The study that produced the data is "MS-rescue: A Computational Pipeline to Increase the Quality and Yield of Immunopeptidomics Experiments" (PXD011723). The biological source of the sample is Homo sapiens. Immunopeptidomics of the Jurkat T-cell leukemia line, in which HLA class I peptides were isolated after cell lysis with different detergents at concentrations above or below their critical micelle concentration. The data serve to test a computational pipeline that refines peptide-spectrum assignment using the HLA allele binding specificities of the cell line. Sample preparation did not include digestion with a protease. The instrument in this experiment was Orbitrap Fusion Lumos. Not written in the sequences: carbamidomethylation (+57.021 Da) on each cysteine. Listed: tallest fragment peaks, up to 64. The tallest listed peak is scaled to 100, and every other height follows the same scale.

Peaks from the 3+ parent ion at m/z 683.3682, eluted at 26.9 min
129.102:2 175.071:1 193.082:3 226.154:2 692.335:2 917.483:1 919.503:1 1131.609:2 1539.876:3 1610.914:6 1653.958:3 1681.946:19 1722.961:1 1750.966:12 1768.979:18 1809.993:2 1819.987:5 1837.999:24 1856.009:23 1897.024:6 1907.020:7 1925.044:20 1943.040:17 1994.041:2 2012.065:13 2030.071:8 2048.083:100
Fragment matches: [(193.082, "y2 +SS"), (1131.609, "y12"), (692.335, "b6"), (917.483, "b8 +PK"), (1539.876, "b14"), (1610.914, "b15 +A"), (1681.946, "b16 +A"), (1768.979, "b17 +S"), (1856.009, "b18 +S"), (1943.040, "b19 +S"), (175.071, "y2-H2O"), (1750.966, "b17-H2O"), (1837.999, "b18-H2O"), (919.503, "b18-H2O++"), (1925.044, "b19-H2O"), (1653.958, "a16"), (2048.083, "p"), (226.154, "int. PK")]
Top candidate: FREGTTPKPKRAAVAASSSS [0.90]
Modifications: none
Share of listed intensity explained: 85%
Organism: Homo sapiens
Neutral mass: 2047.083 Da
Residues the ladder does not order: F1-T6, P7-K8, P9-V14